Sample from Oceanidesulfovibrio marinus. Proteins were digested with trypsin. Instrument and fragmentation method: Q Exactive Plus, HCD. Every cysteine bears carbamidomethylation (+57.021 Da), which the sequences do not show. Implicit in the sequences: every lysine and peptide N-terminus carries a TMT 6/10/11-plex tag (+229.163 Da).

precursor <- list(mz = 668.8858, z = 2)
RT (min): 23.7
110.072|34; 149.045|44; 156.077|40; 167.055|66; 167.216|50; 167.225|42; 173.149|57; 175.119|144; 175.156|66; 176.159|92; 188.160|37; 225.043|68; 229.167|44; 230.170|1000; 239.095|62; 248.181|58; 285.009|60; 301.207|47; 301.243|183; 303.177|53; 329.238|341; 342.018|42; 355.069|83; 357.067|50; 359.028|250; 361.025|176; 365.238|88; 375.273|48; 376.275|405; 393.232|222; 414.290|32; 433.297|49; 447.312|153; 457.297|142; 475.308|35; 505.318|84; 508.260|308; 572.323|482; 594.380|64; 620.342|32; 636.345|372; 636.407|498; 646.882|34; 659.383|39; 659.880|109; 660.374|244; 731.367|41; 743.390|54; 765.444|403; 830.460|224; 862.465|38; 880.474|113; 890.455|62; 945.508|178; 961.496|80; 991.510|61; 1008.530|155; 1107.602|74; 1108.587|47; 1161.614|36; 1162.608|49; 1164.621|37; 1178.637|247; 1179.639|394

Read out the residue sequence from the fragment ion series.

The precursor is at m/z 668.8858, its charge is 2+, and its neutral mass is 1335.757 Da.

y series, C-terminal end first, starting from the mass of water plus a proton (19.018):
y1 376.275: +357.257 = K(+229.16)
y2 447.312: +71.037 = A
y3 594.380: +147.068 = F
y5 765.444: +171.064 = a gap, perhaps G + N
y6 880.474: +115.030 = D
y7 1008.530: +128.056 = Q
Beyond the last y ion, up to the whole peptide (MH+): 328.23 = V with the terminal +229.16

b ions: N-terminus first, starting mass one proton (1.007):
b1 329.238: +328.231 = V with the terminal +229.16
b2 457.297: +128.059 = Q
b3 572.323: +115.026 = D
b5 743.390: +171.067 = a gap, perhaps G + N
b6 890.455: +147.065 = F
b7 961.496: +71.041 = A
Difference between MH+ less water and the last b ion: 357.26 = K(+229.16)

These steps get as far as VQD(171.067 Da)FAK, leaving the gaps open.

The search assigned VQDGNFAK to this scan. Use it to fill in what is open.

171.067 = GN (calculated 171.064)
The peptide's calculated mass is 1335.755 Da.

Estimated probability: 0.99
Interpreted peaks:
| m/z | ion |
|---|---|
| 230.170 | cleaved tag |
| 301.243 | a1 |
| 329.238 | b1 |
| 376.275 | y1 |
| 447.312 | y2 |
| 457.297 | b2 |
| 572.323 | b3 |
| 594.380 | y3 |
| 659.880 | parent-18^2+ |
| 660.374 | parent-17^2+ |
| 743.390 | b5 |
| 765.444 | y5 |
| 862.465 | y6-18 |
| 880.474 | y6 |
| 890.455 | b6 |
| 961.496 | b7 |
| 991.510 | y7-17 |
| 1008.530 | y7 |